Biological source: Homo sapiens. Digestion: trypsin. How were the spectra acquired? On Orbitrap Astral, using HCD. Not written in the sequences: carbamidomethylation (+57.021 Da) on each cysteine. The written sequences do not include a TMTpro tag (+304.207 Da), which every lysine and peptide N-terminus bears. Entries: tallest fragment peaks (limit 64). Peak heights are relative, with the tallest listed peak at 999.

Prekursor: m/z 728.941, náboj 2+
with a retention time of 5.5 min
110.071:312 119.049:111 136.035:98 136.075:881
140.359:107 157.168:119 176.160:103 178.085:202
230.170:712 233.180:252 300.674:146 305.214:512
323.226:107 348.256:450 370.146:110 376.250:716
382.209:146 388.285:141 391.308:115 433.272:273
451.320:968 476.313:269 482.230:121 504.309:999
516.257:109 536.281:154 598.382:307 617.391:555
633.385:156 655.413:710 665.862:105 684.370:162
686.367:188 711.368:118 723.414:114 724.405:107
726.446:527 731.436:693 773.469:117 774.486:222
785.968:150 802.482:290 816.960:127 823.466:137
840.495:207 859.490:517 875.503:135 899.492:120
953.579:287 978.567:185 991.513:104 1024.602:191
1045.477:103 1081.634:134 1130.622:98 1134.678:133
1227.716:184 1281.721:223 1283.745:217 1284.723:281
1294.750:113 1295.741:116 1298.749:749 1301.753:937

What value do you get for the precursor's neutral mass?
In daltons, 1455.867, from (m/z − 1.00728) × 2.

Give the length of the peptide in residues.
It has 9 residues.

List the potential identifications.
AGALNAGFK [0.99]

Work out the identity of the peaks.
451.320 -> y1 +K | 598.382 -> y2 +F | 655.413 -> y3 +G | 726.446 -> y4 +A | 840.495 -> y5 +N | 953.579 -> y6 +L | 1024.602 -> y7 +A | 1081.634 -> y8 +G | 376.250 -> b1 +A | 433.272 -> b2 +G | 504.309 -> b3 +A | 617.391 -> b4 +L | 731.436 -> b5 +N | 802.482 -> b6 +A | 859.490 -> b7 +G | 823.466 -> y5-NH3 | 348.256 -> a1 | 476.313 -> a3 | 305.214 -> whole tag

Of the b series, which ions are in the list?
b1, b2, b3, b4, b5, b6 and b7.